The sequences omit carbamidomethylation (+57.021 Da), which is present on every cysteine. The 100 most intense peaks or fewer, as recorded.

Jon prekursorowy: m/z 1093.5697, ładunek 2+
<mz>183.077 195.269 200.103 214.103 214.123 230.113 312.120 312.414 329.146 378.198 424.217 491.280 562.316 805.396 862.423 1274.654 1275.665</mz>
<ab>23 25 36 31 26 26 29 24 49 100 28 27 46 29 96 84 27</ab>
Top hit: QAEITQQIAEIVGGADALSSGK
Est. probability: 0.90
Next best: none found
PTMs: none
Precursor mass error: +1.0 ppm
Share of listed intensity explained: 85%
Cleavages seen: 8 of 21
Neutral mass: 2185.125 Da
Order taken from the database: Q1-A2, I4-I8, A9-V12, G14-D16, S19-K22
Fragment assignments: 183.077 b(2)-NH3, 200.103 b(2), 230.113 internal-TQ, 312.120 b(3)-NH3, 329.146 b(3), 378.198 y(4), 424.217 b(4)-H2O, 491.280 y(5), 562.316 y(6), 805.396 y(9), 862.423 y(10), 1274.654 y(14), 1275.665 y(14) isotope

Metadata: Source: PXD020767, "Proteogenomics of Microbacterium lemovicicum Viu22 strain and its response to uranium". Derived from Microbacterium sp. LEw-1055. Shotgun proteomics of the bacterium Microbacterium lemovicicum Viu22 exposed to 10 µM uranyl nitrate versus an untreated control, sampled at 30 min, 4 h and 24 h. Proteins were identified against a database derived from the strain's complete genome. The sample: strain: Viu22. Enzymatic digestion was performed using trypsin. MS/MS acquired on Q Exactive HF.